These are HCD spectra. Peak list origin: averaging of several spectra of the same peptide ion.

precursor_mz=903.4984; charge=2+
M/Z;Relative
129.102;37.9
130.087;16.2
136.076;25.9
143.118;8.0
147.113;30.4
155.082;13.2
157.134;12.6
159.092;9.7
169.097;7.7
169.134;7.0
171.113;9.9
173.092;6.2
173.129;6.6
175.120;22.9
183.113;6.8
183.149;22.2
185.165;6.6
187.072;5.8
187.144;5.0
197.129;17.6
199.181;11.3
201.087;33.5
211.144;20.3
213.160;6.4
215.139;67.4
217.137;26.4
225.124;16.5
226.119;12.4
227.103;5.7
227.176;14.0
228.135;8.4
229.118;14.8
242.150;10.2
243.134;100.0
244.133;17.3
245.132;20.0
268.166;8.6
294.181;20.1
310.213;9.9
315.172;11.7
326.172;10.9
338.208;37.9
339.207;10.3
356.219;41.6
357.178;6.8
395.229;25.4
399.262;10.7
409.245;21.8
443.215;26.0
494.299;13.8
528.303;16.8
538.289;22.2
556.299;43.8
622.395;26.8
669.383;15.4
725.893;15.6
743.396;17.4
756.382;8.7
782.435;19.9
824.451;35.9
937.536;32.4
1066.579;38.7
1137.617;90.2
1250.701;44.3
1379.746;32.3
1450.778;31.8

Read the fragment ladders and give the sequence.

Given a precursor m/z of 903.4984 and a charge of 2+, the neutral mass equals 1804.982 Da.

y ladder (C-terminus first), start = water + proton (19.018):
y1 147.113: +128.095 = K
y2 294.181: +147.068 = F
y3 395.229: +101.048 = T
y4 494.299: +99.070 = V
y5 622.395: +128.096 = K
y7 824.451: +202.056 = a gap consistent with D + S
y8 937.536: +113.085 = L/I
y9 1066.579: +129.043 = E
y10 1137.617: +71.038 = A
y11 1250.701: +113.084 = L/I
y12 1379.746: +129.045 = E
y13 1450.778: +71.032 = A
From the last y ion to the intact peptide (MH+): 355.21 = a gap, left open

The b series goes from the N-terminus, and its starting value is a proton (1.007):
b2 243.134: +242.127 = a gap consistent with E + L/I, or K + N
b3 356.219: +113.085 = L/I
b5 556.299: +200.080 = a gap consistent with A + E, or C + P
b6 669.383: +113.084 = L/I

From these steps alone: [gap 242.127]LAELAEL[gap 202.056]KVTFK. Any L could be I.

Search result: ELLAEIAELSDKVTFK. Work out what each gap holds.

Gap 242.127 -> EL (242.127)
Gap 202.056 -> SD (202.059)
The peptide's calculated mass is 1804.982 Da.

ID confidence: 0.99
Peak identities: 243.134 is b2; 1137.617 is y10; 215.139 is a2; 1250.701 is y11; 556.299 is b5; 356.219 is b3; 1066.579 is y9; 129.102 is y1-H2O; 338.208 is b3-H2O; 824.451 is y7; 201.087 is internal AE; 937.536 is y8; 1379.746 is y12; 1450.778 is y13; 147.113 is y1; 622.395 is y5; 443.215 is internal EIAE; 395.229 is y3; 538.289 is b5-H2O; 409.245 is b4-H2O; 294.181 is y2; 782.435 is y14²⁺; 244.133 is internal DK; 528.303 is a5; 225.124 is b2-H2O; 130.087 is y1-NH3; 725.893 is y13²⁺; 669.383 is b6; 227.176 is internal LL; 494.299 is y4; 199.181 is internal LL-CO; 339.207 is b3-H2O isotope; 173.092 is internal AE-CO